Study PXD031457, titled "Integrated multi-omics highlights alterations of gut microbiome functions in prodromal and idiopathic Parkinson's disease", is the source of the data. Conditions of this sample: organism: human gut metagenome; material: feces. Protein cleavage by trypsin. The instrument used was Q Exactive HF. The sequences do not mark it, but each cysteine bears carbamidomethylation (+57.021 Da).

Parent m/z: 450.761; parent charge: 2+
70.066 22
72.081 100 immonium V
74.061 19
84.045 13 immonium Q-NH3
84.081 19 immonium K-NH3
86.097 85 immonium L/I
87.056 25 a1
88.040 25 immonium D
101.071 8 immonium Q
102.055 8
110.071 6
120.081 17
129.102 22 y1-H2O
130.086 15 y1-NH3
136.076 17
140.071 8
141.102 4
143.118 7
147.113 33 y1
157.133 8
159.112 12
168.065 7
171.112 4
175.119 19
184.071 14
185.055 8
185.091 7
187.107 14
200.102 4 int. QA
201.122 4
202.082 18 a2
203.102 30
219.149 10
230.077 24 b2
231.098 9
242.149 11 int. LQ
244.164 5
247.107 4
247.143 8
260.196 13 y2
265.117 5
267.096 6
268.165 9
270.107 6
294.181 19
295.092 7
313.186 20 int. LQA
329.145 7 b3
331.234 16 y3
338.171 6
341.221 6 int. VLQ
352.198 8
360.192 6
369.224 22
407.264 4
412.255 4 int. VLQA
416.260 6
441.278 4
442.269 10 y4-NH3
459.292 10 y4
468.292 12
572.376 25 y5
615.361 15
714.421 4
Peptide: NDVLQALK (firm, 99%)
Modifications: none; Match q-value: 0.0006